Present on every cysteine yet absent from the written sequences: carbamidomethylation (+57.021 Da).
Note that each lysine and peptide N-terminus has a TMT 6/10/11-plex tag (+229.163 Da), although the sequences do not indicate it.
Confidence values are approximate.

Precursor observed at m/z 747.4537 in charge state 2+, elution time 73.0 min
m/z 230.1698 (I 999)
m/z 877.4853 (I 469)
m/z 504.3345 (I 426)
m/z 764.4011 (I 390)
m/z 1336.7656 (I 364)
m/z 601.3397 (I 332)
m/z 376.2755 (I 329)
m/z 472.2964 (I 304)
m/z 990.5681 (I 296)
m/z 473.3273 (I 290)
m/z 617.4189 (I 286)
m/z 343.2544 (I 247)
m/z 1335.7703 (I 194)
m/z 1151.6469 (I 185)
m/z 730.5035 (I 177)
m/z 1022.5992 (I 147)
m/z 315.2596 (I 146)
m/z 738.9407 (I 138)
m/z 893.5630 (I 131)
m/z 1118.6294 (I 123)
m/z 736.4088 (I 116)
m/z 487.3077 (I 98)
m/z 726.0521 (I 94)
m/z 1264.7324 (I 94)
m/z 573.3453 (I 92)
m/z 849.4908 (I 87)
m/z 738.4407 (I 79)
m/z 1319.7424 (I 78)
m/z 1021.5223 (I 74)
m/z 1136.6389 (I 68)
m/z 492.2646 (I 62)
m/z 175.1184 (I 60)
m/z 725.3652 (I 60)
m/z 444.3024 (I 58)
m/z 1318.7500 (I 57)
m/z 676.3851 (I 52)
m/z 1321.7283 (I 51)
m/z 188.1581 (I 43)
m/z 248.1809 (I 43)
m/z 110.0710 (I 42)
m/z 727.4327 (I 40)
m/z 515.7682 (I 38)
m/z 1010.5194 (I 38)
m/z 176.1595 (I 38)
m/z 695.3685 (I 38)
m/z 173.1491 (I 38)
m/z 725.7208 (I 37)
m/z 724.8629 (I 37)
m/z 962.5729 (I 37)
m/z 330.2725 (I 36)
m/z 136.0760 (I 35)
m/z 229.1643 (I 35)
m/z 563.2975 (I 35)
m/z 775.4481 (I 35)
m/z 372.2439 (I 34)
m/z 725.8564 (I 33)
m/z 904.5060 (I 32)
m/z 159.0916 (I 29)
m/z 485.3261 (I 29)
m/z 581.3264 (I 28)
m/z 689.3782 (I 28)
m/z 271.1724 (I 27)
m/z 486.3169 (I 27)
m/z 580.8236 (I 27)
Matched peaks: imm(Y) (136.08); intact tag (230.17); a1 (315.26); b1 (343.25); y1 (376.28); a2 (444.30); b2 (472.30); y2-NH3 (487.31); y2 (504.33); a3 (573.35); b3 (601.34); y3 (617.42); y4 (730.50); a4 (736.41); precursor-H2O++ (738.44); precursor-NH3++ (738.94); b4 (764.40); a5 (849.49); b5 (877.49); y5 (893.56); a6 (962.57); b6 (990.57); y6 (1022.60); b7 (1118.63); y7 (1151.65)
ID: LEEYLIQK [99%]
Calculated monoisotopic mass: 1492.8907 Da; Error: +1.5 ppm; Share of listed intensity explained: 70%; Bond coverage: 7 of 7; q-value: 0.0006; Protein: Ankyrin repeat and LEM domain-containing protein 2 (Ankle2, Q6P1H6); Residues: 606-613; Precursor neutral mass: 1492.893 Da

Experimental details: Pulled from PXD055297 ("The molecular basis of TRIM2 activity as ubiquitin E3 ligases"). Species listed for the study: Homo sapiens and Mus musculus. Experimental condition: method: TMT isobaric labelling, high pH reversed-phase fractionation, nanoLC-MS/MS DDA; fraction: fraction 3. The enzyme used for digestion was trypsin. MS/MS fragmentation: HCD.